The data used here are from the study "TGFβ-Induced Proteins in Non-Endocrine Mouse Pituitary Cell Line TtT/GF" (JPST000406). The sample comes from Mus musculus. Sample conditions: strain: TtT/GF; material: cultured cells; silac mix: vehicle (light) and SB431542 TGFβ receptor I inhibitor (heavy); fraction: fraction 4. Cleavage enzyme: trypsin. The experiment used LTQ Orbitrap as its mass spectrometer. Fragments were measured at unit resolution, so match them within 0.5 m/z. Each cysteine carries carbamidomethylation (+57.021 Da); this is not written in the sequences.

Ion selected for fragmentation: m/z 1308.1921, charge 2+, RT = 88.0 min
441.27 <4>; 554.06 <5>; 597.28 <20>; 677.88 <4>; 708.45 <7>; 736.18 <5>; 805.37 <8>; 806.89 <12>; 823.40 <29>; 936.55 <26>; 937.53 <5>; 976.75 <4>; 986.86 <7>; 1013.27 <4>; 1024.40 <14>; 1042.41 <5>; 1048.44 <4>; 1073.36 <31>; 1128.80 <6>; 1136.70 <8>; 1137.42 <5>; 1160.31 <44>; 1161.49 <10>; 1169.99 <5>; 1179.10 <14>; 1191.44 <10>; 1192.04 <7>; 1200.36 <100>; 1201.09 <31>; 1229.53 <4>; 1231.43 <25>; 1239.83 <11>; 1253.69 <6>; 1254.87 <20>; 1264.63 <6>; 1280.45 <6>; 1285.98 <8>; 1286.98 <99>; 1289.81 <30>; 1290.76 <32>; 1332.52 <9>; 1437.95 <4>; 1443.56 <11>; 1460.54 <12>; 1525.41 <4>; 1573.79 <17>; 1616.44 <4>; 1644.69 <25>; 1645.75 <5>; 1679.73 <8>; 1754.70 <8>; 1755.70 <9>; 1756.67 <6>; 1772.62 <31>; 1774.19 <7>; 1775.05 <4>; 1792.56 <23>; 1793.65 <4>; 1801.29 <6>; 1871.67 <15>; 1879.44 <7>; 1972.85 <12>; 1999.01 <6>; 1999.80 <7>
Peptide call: EETVLATVQALQTASHLSQQADLR[Label:13C(6)]
P(correct): 0.99
Alternatives: -
Modified residues: a heavy SILAC label on R24
Molecular formula: C104[13C]6H185N33O40
Precursor mass error: +1.5 ppm
Cleavages seen: 14 of 23
Protein: Dolichyl-diphosphooligosaccharide--protein glycosyltransferase subunit 2 (Rpn2, Q9DBG6)
Location: 155-178
Species: Mus musculus
Order not fixed by the main ion series: T3-A6, Q19-R24
Fragment ions:
  736.18 y6
  823.40 y7
  1073.36 y9
  1160.31 y10
  1231.43 y11
  1332.52 y12
  1460.54 y13
  1573.79 y14
  1644.69 y15
  1772.62 y16
  1871.67 y17
  1972.85 y18
  986.86 y18 2+
  1179.10 y22 2+
  1042.41 b10
  1679.73 b16
  1792.56 b17
  805.37 y7-H2O
  1443.56 y13-NH3
  1754.70 y16-H2O
  1755.70 y16-NH3
  1169.99 y22-H2O 2+
  554.06 b5-H2O
  1024.40 b10-H2O
  1137.42 b11-H2O
  936.55 y17 2+ or y8
  1161.49 y10 isotope
  1645.75 y15 isotope
  1756.67 y16-NH3 isotope
  1793.65 b17 isotope